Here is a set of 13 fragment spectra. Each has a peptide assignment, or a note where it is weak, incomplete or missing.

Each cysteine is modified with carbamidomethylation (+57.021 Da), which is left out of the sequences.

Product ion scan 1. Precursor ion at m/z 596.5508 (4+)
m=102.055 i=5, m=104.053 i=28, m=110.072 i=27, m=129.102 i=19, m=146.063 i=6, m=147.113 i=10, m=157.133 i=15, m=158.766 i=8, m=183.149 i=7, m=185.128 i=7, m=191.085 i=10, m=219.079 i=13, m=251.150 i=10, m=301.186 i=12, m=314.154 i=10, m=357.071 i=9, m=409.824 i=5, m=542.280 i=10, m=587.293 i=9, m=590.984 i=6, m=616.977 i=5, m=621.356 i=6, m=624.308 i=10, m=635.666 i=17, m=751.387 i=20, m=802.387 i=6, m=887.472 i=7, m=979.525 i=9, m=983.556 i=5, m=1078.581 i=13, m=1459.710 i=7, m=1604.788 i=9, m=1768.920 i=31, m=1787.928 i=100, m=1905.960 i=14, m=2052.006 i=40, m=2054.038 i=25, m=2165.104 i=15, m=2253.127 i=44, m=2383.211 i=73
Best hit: MSIFGHSMGGHGALICALKNPGK - 90%
Explained intensity: 34%; Cleavages seen: 8 of 22; Species: Homo sapiens
Fragment assignments:
m=102.055 i=5 ?, m=104.053 i=28 M immonium, m=110.072 i=27 H immonium, m=129.102 i=19 y1-H2O, m=146.063 i=6 ?, m=147.113 i=10 y1, m=157.133 i=15 ?, m=158.766 i=8 ?, m=183.149 i=7 ?, m=185.128 i=7 ?, m=191.085 i=10 a2, m=219.079 i=13 b2, m=251.150 i=10 ?, m=301.186 i=12 y3, m=314.154 i=10 b3-H2O, m=357.071 i=9 ?, m=409.824 i=5 ?, m=542.280 i=10 ?, m=587.293 i=9 ?, m=590.984 i=6 ?, m=616.977 i=5 ?, m=621.356 i=6 y12(2+), m=624.308 i=10 ?, m=635.666 i=17 y19(3+), m=751.387 i=20 y22(3+), m=802.387 i=6 ?, m=887.472 i=7 y8, m=979.525 i=9 ?, m=983.556 i=5 ?, m=1078.581 i=13 ?, m=1459.710 i=7 ?, m=1604.788 i=9 ?, m=1768.920 i=31 ?, m=1787.928 i=100 ?, m=1905.960 i=14 ?, m=2052.006 i=40 y20, m=2054.038 i=25 ?, m=2165.104 i=15 y21, m=2253.127 i=44 ?, m=2383.211 i=73 ?

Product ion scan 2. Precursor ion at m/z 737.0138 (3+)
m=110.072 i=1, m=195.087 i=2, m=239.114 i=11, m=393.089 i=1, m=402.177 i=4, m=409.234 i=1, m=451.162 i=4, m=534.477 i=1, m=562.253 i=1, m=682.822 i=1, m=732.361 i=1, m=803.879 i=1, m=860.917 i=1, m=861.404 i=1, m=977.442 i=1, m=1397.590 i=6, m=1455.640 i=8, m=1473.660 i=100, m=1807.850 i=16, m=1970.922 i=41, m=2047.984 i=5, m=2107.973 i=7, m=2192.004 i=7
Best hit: THYSNIEANESEEVRQFR - 90%
Explained intensity: 37%; Cleavages seen: 5 of 17; Species: Homo sapiens
Fragment assignments:
m=110.072 i=1 H immonium, m=195.087 i=2 ?, m=239.114 i=11 b2, m=393.089 i=1 ?, m=402.177 i=4 b3, m=409.234 i=1 ?, m=451.162 i=4 ?, m=534.477 i=1 ?, m=562.253 i=1 ?, m=682.822 i=1 y11(2+), m=732.361 i=1 ?, m=803.879 i=1 ?, m=860.917 i=1 y14(2+), m=861.404 i=1 ?, m=977.442 i=1 y16-NH3(2+), m=1397.590 i=6 ?, m=1455.640 i=8 ?, m=1473.660 i=100 ?, m=1807.850 i=16 y15, m=1970.922 i=41 y16, m=2047.984 i=5 ?, m=2107.973 i=7 y17, m=2192.004 i=7 ?

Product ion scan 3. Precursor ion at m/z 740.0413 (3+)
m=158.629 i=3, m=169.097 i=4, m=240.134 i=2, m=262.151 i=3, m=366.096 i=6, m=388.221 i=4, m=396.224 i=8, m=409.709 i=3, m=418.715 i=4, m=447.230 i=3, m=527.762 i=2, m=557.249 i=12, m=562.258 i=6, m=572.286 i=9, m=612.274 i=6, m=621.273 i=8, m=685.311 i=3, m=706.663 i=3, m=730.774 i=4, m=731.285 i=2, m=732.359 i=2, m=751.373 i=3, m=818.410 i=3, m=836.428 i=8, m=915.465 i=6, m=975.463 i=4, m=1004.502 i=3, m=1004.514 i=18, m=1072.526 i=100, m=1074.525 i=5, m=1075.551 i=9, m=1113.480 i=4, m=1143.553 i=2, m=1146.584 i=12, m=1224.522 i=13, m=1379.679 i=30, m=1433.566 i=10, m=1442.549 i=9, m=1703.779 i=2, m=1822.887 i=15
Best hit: APVQPQQSPAAAPGGTDEKPSGK - 90%
Explained intensity: 59%; Cleavages seen: 8 of 22; Species: Homo sapiens
Fragment assignments:
m=158.629 i=3 ?, m=169.097 i=4 b2, m=240.134 i=2 int PAA, m=262.151 i=3 ?, m=366.096 i=6 ?, m=388.221 i=4 y4, m=396.224 i=8 b4, m=409.709 i=3 ?, m=418.715 i=4 ?, m=447.230 i=3 ?, m=527.762 i=2 y11-H2O(2+), m=557.249 i=12 ?, m=562.258 i=6 ?, m=572.286 i=9 y12(2+), m=612.274 i=6 ?, m=621.273 i=8 ?, m=685.311 i=3 ?, m=706.663 i=3 ?, m=730.774 i=4 ?, m=731.285 i=2 ?, m=732.359 i=2 b7-NH3, m=751.373 i=3 ?, m=818.410 i=3 b8-H2O, m=836.428 i=8 b8, m=915.465 i=6 b9-H2O, m=975.463 i=4 y10, m=1004.502 i=3 ?, m=1004.514 i=18 b10, m=1072.526 i=100 y11, m=1074.525 i=5 ?, m=1075.551 i=9 b11, m=1113.480 i=4 ?, m=1143.553 i=2 y12, m=1146.584 i=12 b12, m=1224.522 i=13 ?, m=1379.679 i=30 ?, m=1433.566 i=10 ?, m=1442.549 i=9 ?, m=1703.779 i=2 ?, m=1822.887 i=15 y19

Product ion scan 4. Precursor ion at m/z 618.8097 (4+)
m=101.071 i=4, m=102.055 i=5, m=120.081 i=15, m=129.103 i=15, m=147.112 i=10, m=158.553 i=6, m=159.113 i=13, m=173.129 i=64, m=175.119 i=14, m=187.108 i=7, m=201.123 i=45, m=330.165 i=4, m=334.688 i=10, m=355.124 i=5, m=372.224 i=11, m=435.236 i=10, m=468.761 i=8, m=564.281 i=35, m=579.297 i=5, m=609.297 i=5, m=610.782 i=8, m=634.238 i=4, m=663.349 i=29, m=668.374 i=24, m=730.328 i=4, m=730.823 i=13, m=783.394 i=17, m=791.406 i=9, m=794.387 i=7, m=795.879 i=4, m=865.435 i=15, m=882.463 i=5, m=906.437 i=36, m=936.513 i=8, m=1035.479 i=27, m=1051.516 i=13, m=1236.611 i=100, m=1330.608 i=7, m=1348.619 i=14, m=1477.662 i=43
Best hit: QLHCCHLASLQELVDPQAPQK - 90%
Explained intensity: 46%; Cleavages seen: 8 of 20; Species: Homo sapiens
Fragment assignments:
m=101.071 i=4 a1, m=102.055 i=5 E immonium, m=120.081 i=15 ?, m=129.103 i=15 y1-H2O, m=147.112 i=10 y1, m=158.553 i=6 ?, m=159.113 i=13 ?, m=173.129 i=64 ?, m=175.119 i=14 ?, m=187.108 i=7 ?, m=201.123 i=45 ?, m=330.165 i=4 ?, m=334.688 i=10 y6(2+), m=355.124 i=5 ?, m=372.224 i=11 y3, m=435.236 i=10 ?, m=468.761 i=8 ?, m=564.281 i=35 ?, m=579.297 i=5 ?, m=609.297 i=5 ?, m=610.782 i=8 b10(2+), m=634.238 i=4 ?, m=663.349 i=29 ?, m=668.374 i=24 y6, m=730.328 i=4 b12-H2O(2+), m=730.823 i=13 b12-NH3(2+), m=783.394 i=17 y7, m=791.406 i=9 ?, m=794.387 i=7 ?, m=795.879 i=4 b13(2+), m=865.435 i=15 y8-NH3, m=882.463 i=5 y8, m=906.437 i=36 ?, m=936.513 i=8 ?, m=1035.479 i=27 ?, m=1051.516 i=13 ?, m=1236.611 i=100 prec(2+), m=1330.608 i=7 b11-H2O, m=1348.619 i=14 b11, m=1477.662 i=43 b12

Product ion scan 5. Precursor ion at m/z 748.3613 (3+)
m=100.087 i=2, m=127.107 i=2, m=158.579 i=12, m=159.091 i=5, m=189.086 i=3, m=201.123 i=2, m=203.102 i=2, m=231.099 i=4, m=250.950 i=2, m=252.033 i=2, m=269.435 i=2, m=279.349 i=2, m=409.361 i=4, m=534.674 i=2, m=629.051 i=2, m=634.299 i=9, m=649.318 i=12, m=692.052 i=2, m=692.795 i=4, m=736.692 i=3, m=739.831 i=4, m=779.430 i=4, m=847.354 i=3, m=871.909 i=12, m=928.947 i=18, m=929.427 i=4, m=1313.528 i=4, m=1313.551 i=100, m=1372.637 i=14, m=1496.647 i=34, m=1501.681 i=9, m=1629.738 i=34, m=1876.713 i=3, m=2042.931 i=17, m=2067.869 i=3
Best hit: VTWNLQESESSAPAEDRAPR - 90%
Explained intensity: 35%; Cleavages seen: 6 of 19; Species: Homo sapiens
Fragment assignments:
m=100.087 i=2 ?, m=127.107 i=2 ?, m=158.579 i=12 ?, m=159.091 i=5 W immonium, m=189.086 i=3 ?, m=201.123 i=2 b2, m=203.102 i=2 ?, m=231.099 i=4 ?, m=250.950 i=2 ?, m=252.033 i=2 ?, m=269.435 i=2 ?, m=279.349 i=2 ?, m=409.361 i=4 ?, m=534.674 i=2 ?, m=629.051 i=2 ?, m=634.299 i=9 y12-H2O(2+), m=649.318 i=12 ?, m=692.052 i=2 ?, m=692.795 i=4 ?, m=736.692 i=3 ?, m=739.831 i=4 ?, m=779.430 i=4 ?, m=847.354 i=3 ?, m=871.909 i=12 y16(2+), m=928.947 i=18 y17(2+), m=929.427 i=4 ?, m=1313.528 i=4 ?, m=1313.551 i=100 ?, m=1372.637 i=14 y13, m=1496.647 i=34 ?, m=1501.681 i=9 y14, m=1629.738 i=34 b15, m=1876.713 i=3 ?, m=2042.931 i=17 y18, m=2067.869 i=3 ?

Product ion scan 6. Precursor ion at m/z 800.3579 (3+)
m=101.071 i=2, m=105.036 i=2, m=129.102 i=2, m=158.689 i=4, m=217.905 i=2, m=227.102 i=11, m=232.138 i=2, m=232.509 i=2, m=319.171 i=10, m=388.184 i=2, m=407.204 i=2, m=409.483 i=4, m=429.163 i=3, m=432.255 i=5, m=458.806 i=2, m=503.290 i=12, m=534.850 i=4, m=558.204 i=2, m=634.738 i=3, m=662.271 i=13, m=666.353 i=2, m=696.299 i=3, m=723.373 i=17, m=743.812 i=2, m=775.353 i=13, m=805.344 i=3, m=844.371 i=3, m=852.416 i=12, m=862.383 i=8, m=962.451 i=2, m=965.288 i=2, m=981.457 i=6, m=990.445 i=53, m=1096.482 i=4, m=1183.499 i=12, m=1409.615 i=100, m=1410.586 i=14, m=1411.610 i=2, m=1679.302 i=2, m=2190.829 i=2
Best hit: SRSESDLSQPESDEEGYALSGR - 99%
Explained intensity: 81%; Cleavages seen: 13 of 21; Species: Homo sapiens
Fragment assignments:
m=101.071 i=2 Q immonium, m=105.036 i=2 ?, m=129.102 i=2 ?, m=158.689 i=4 ?, m=217.905 i=2 ?, m=227.102 i=11 int PE, m=232.138 i=2 y2, m=232.509 i=2 ?, m=319.171 i=10 y3, m=388.184 i=2 b7(2+), m=407.204 i=2 ?, m=409.483 i=4 ?, m=429.163 i=3 ?, m=432.255 i=5 y4, m=458.806 i=2 ?, m=503.290 i=12 y5, m=534.850 i=4 ?, m=558.204 i=2 int PESDE, m=634.738 i=3 ?, m=662.271 i=13 b6, m=666.353 i=2 y6, m=696.299 i=3 y13-H2O(2+), m=723.373 i=17 y7, m=743.812 i=2 ?, m=775.353 i=13 b7, m=805.344 i=3 ?, m=844.371 i=3 b8-H2O, m=852.416 i=12 y8, m=862.383 i=8 b8, m=962.451 i=2 a9, m=965.288 i=2 ?, m=981.457 i=6 y9, m=990.445 i=53 b9, m=1096.482 i=4 y10, m=1183.499 i=12 ?, m=1409.615 i=100 y13, m=1410.586 i=14 ?, m=1411.610 i=2 ?, m=1679.302 i=2 ?, m=2190.829 i=2 ?

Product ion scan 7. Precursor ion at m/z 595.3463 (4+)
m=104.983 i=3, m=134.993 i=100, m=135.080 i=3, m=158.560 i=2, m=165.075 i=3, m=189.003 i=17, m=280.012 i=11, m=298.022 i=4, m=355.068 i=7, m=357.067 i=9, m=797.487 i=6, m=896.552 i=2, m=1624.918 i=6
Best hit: QAIVDKVPSVSSSALVSSLHLLK - 60%
Fragment assignments:
m=104.983 i=3 ?, m=134.993 i=100 ?, m=135.080 i=3 ?, m=158.560 i=2 ?, m=165.075 i=3 ?, m=189.003 i=17 ?, m=280.012 i=11 ?, m=298.022 i=4 ?, m=355.068 i=7 ?, m=357.067 i=9 ?, m=797.487 i=6 y7, m=896.552 i=2 y8, m=1624.918 i=6 y16

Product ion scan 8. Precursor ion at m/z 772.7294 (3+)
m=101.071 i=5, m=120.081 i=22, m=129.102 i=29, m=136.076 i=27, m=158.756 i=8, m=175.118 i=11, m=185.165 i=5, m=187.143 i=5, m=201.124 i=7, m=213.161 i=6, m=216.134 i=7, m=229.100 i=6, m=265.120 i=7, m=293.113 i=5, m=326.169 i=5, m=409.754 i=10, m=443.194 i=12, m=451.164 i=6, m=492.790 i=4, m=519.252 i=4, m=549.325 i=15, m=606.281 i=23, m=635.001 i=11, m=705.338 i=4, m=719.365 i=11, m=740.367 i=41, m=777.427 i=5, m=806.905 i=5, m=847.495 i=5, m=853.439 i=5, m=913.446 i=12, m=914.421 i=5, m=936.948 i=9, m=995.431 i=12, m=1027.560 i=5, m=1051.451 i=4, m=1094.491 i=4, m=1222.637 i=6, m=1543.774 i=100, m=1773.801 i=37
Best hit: VLSKPPEGVVSEVEM(+15.99)LSSQER - 90%
Explained intensity: 23%; Cleavages seen: 7 of 20; Species: Homo sapiens
Fragment assignments:
m=101.071 i=5 Q immonium, m=120.081 i=22 ?, m=129.102 i=29 ?, m=136.076 i=27 ?, m=158.756 i=8 ?, m=175.118 i=11 y1, m=185.165 i=5 a2, m=187.143 i=5 ?, m=201.124 i=7 ?, m=213.161 i=6 b2, m=216.134 i=7 ?, m=229.100 i=6 ?, m=265.120 i=7 ?, m=293.113 i=5 ?, m=326.169 i=5 ?, m=409.754 i=10 ?, m=443.194 i=12 ?, m=451.164 i=6 ?, m=492.790 i=4 ?, m=519.252 i=4 y4, m=549.325 i=15 ?, m=606.281 i=23 y5, m=635.001 i=11 ?, m=705.338 i=4 y12(2+), m=719.365 i=11 y6, m=740.367 i=41 ?, m=777.427 i=5 ?, m=806.905 i=5 ?, m=847.495 i=5 ?, m=853.439 i=5 ?, m=913.446 i=12 ?, m=914.421 i=5 ?, m=936.948 i=9 ?, m=995.431 i=12 y8, m=1027.560 i=5 ?, m=1051.451 i=4 ?, m=1094.491 i=4 ?, m=1222.637 i=6 ?, m=1543.774 i=100 ?, m=1773.801 i=37 y16-H2O

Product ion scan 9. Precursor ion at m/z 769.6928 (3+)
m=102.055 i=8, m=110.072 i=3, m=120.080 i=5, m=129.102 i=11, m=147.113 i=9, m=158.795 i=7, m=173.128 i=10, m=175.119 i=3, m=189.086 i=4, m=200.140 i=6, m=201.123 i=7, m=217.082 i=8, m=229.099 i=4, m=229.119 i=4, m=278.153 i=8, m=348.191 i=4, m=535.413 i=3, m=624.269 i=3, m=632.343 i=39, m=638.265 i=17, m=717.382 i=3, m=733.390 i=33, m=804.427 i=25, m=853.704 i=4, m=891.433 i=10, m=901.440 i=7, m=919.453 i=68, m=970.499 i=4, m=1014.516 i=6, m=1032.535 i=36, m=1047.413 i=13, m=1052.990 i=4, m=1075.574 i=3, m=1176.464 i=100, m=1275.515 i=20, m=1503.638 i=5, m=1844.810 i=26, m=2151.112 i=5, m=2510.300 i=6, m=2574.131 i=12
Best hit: SEGNEKSEDAEVLDATPSGIMK - 90%
Explained intensity: 73%; Cleavages seen: 10 of 21; Species: Homo sapiens
Fragment assignments:
m=102.055 i=8 E immonium, m=110.072 i=3 ?, m=120.080 i=5 ?, m=129.102 i=11 y1-H2O, m=147.113 i=9 y1, m=158.795 i=7 ?, m=173.128 i=10 ?, m=175.119 i=3 ?, m=189.086 i=4 a2, m=200.140 i=6 ?, m=201.123 i=7 int EV-CO, m=217.082 i=8 b2, m=229.099 i=4 ?, m=229.119 i=4 int EV, m=278.153 i=8 y2, m=348.191 i=4 ?, m=535.413 i=3 ?, m=624.269 i=3 ?, m=632.343 i=39 y6, m=638.265 i=17 b12(2+), m=717.382 i=3 ?, m=733.390 i=33 y7, m=804.427 i=25 y8, m=853.704 i=4 ?, m=891.433 i=10 ?, m=901.440 i=7 y9-H2O, m=919.453 i=68 y9, m=970.499 i=4 ?, m=1014.516 i=6 ?, m=1032.535 i=36 y10, m=1047.413 i=13 b10, m=1052.990 i=4 ?, m=1075.574 i=3 ?, m=1176.464 i=100 b11, m=1275.515 i=20 ?, m=1503.638 i=5 b14, m=1844.810 i=26 ?, m=2151.112 i=5 ?, m=2510.300 i=6 ?, m=2574.131 i=12 ?

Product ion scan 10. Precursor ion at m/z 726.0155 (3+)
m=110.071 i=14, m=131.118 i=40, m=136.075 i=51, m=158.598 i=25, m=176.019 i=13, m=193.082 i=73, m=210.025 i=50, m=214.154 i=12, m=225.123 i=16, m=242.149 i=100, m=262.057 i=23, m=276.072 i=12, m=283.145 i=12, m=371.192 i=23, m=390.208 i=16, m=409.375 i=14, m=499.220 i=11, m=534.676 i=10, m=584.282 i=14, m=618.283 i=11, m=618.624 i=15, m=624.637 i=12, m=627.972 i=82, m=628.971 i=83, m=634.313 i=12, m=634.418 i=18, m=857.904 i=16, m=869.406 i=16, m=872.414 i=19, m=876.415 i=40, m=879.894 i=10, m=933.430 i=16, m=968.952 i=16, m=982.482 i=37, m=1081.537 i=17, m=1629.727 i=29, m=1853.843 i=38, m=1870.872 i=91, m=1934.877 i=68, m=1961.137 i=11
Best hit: IQEFCNLHQSKEENLISS - 60%
Fragment assignments:
m=110.071 i=14 H immonium, m=131.118 i=40 ?, m=136.075 i=51 ?, m=158.598 i=25 ?, m=176.019 i=13 ?, m=193.082 i=73 y2, m=210.025 i=50 ?, m=214.154 i=12 a2, m=225.123 i=16 b2-NH3, m=242.149 i=100 b2, m=262.057 i=23 ?, m=276.072 i=12 ?, m=283.145 i=12 ?, m=371.192 i=23 b3, m=390.208 i=16 ?, m=409.375 i=14 ?, m=499.220 i=11 ?, m=534.676 i=10 ?, m=584.282 i=14 ?, m=618.283 i=11 ?, m=618.624 i=15 ?, m=624.637 i=12 ?, m=627.972 i=82 ?, m=628.971 i=83 ?, m=634.313 i=12 ?, m=634.418 i=18 ?, m=857.904 i=16 ?, m=869.406 i=16 ?, m=872.414 i=19 ?, m=876.415 i=40 ?, m=879.894 i=10 ?, m=933.430 i=16 ?, m=968.952 i=16 ?, m=982.482 i=37 ?, m=1081.537 i=17 ?, m=1629.727 i=29 ?, m=1853.843 i=38 b15-NH3, m=1870.872 i=91 b15, m=1934.877 i=68 y16, m=1961.137 i=11 ?

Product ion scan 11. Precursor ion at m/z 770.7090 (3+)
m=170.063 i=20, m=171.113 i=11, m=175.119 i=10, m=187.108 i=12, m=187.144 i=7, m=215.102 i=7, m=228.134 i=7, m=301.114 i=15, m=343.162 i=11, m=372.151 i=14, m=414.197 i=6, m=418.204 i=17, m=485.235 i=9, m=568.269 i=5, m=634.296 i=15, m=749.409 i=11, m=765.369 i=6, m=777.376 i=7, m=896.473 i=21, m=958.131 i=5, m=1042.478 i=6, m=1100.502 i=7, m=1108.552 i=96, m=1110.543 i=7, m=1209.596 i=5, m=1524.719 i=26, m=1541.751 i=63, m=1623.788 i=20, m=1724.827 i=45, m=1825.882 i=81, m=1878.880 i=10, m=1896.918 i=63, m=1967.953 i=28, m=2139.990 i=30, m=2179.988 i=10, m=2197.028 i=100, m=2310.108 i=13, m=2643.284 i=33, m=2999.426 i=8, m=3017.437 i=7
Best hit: IGGDAATTVNNSTPDFGFGGQKR - 99%
Explained intensity: 71%; Cleavages seen: 14 of 22; Species: Homo sapiens
Fragment assignments:
m=170.063 i=20 ?, m=171.113 i=11 b2, m=175.119 i=10 y1, m=187.108 i=12 ?, m=187.144 i=7 ?, m=215.102 i=7 ?, m=228.134 i=7 b3, m=301.114 i=15 int GGDA, m=343.162 i=11 b4, m=372.151 i=14 ?, m=414.197 i=6 b5, m=418.204 i=17 ?, m=485.235 i=9 b6, m=568.269 i=5 b7-H2O, m=634.296 i=15 ?, m=749.409 i=11 y7, m=765.369 i=6 ?, m=777.376 i=7 ?, m=896.473 i=21 y8, m=958.131 i=5 ?, m=1042.478 i=6 ?, m=1100.502 i=7 ?, m=1108.552 i=96 y10, m=1110.543 i=7 ?, m=1209.596 i=5 y11, m=1524.719 i=26 y14, m=1541.751 i=63 ?, m=1623.788 i=20 y15, m=1724.827 i=45 y16, m=1825.882 i=81 y17, m=1878.880 i=10 ?, m=1896.918 i=63 y18, m=1967.953 i=28 y19, m=2139.990 i=30 y21, m=2179.988 i=10 y22-NH3, m=2197.028 i=100 y22, m=2310.108 i=13 prec, m=2643.284 i=33 ?, m=2999.426 i=8 ?, m=3017.437 i=7 ?

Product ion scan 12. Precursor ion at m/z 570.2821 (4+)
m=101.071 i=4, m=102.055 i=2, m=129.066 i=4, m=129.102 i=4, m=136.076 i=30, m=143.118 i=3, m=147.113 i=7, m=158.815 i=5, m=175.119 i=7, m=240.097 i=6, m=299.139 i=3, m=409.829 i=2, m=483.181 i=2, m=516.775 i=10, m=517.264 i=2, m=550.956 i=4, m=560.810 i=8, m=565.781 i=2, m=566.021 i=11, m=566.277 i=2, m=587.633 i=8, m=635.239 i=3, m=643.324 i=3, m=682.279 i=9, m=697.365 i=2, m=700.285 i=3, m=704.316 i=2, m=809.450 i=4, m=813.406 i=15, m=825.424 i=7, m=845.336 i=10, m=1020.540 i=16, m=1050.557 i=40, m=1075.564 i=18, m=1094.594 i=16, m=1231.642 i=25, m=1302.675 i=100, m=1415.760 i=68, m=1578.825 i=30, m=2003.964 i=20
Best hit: QQQDEAYLASLRADQEKER - 90%
Explained intensity: 66%; Cleavages seen: 6 of 18; Species: Homo sapiens
Fragment assignments:
m=101.071 i=4 a1, m=102.055 i=2 E immonium, m=129.066 i=4 ?, m=129.102 i=4 ?, m=136.076 i=30 Y immonium, m=143.118 i=3 ?, m=147.113 i=7 ?, m=158.815 i=5 ?, m=175.119 i=7 y1, m=240.097 i=6 b2-NH3, m=299.139 i=3 ?, m=409.829 i=2 ?, m=483.181 i=2 b4-NH3, m=516.775 i=10 ?, m=517.264 i=2 ?, m=550.956 i=4 ?, m=560.810 i=8 ?, m=565.781 i=2 prec-H2O(4+), m=566.021 i=11 prec-NH3(4+), m=566.277 i=2 prec-NH3(4+) M+1, m=587.633 i=8 ?, m=635.239 i=3 ?, m=643.324 i=3 y11-NH3(2+), m=682.279 i=9 b6-H2O, m=697.365 i=2 ?, m=700.285 i=3 b6, m=704.316 i=2 ?, m=809.450 i=4 ?, m=813.406 i=15 ?, m=825.424 i=7 y14(2+), m=845.336 i=10 b7-H2O, m=1020.540 i=16 ?, m=1050.557 i=40 ?, m=1075.564 i=18 ?, m=1094.594 i=16 ?, m=1231.642 i=25 y10, m=1302.675 i=100 y11, m=1415.760 i=68 y12, m=1578.825 i=30 y13, m=2003.964 i=20 y17-H2O

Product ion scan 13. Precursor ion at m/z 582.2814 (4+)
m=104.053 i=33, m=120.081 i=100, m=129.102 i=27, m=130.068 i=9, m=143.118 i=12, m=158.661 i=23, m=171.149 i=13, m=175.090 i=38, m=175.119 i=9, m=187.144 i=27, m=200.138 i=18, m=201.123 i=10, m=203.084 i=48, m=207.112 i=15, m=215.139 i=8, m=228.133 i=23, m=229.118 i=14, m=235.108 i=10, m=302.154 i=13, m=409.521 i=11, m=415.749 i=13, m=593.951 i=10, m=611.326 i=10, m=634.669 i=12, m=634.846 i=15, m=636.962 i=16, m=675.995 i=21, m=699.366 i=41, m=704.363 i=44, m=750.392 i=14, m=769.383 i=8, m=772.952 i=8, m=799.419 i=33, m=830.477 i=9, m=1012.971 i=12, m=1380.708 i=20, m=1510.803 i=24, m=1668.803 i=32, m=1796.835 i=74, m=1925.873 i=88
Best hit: MAVVEEMEADLKETGKENFR - 90%
Explained intensity: 52%; Cleavages seen: 8 of 19; Species: Homo sapiens
Fragment assignments:
m=104.053 i=33 M immonium, m=120.081 i=100 F immonium, m=129.102 i=27 ?, m=130.068 i=9 ?, m=143.118 i=12 ?, m=158.661 i=23 ?, m=171.149 i=13 ?, m=175.090 i=38 a2, m=175.119 i=9 y1, m=187.144 i=27 ?, m=200.138 i=18 ?, m=201.123 i=10 int VE-CO, m=203.084 i=48 b2, m=207.112 i=15 ?, m=215.139 i=8 ?, m=228.133 i=23 ?, m=229.118 i=14 int VE, m=235.108 i=10 ?, m=302.154 i=13 b3, m=409.521 i=11 ?, m=415.749 i=13 ?, m=593.951 i=10 ?, m=611.326 i=10 y10(2+), m=634.669 i=12 ?, m=634.846 i=15 ?, m=636.962 i=16 ?, m=675.995 i=21 ?, m=699.366 i=41 ?, m=704.363 i=44 y12(2+), m=750.392 i=14 y6, m=769.383 i=8 ?, m=772.952 i=8 ?, m=799.419 i=33 ?, m=830.477 i=9 ?, m=1012.971 i=12 y17(2+), m=1380.708 i=20 ?, m=1510.803 i=24 ?, m=1668.803 i=32 ?, m=1796.835 i=74 y15, m=1925.873 i=88 y16

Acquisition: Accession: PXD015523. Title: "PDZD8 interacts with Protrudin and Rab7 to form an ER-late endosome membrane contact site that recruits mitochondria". Species sampled: Homo sapiens. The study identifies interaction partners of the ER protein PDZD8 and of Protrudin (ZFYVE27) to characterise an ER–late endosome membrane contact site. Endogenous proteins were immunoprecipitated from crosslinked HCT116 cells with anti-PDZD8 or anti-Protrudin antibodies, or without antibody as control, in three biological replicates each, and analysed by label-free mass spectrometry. The protease used was trypsin. The experiment used Q Exactive Plus as its mass spectrometer. Where isotope peaks gave a fragment's charge, it was converted to its singly charged m/z.